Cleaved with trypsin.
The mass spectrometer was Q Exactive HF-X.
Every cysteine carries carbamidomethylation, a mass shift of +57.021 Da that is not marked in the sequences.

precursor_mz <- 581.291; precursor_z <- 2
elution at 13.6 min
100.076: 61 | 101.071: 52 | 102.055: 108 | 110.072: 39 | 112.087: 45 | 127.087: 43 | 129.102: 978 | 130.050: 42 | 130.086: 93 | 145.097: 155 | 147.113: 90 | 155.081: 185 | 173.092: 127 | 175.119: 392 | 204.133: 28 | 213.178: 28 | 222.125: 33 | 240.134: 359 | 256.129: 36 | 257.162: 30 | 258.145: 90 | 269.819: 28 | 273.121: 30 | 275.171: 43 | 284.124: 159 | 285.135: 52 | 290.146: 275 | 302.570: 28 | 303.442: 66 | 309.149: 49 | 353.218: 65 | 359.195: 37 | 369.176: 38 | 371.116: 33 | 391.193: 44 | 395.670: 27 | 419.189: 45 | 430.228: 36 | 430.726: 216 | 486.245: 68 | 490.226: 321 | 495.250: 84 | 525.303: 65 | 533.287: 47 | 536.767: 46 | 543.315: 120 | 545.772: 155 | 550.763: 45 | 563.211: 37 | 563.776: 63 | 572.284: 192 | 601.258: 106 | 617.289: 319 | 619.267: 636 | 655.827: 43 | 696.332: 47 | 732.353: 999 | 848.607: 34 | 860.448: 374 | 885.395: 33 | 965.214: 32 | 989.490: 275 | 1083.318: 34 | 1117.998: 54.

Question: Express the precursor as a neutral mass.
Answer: Result 1160.567 Da; calc: (m/z − 1.00728) × 2.

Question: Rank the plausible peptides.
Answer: ATEKLEAEDR
Est. probability: 99%

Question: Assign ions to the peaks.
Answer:
y(1) 175.119
y(2) 290.146
y(3) 419.189
y(4) 490.226
y(5) 619.267
y(6) 732.353
y(7) 860.448
y(7)²⁺ 430.726
y(8) 989.490
y(8)²⁺ 495.250
y(9)²⁺ 545.772
b(2) 173.092
b(4) 430.228
b(5) 543.315
y(2)-NH3 273.121
y(5)-H2O 601.258
y(8)-H2O²⁺ 486.245
y(9)-H2O²⁺ 536.767
b(2)-H2O 155.081
b(3)-H2O 284.124
b(5)-H2O 525.303
a(2) 145.097
precursor-H2O²⁺ 572.284
int EK-H2O 240.134
int EK 258.145
int TEK 359.195
E immonium 102.055
R-NH3 immonium 112.087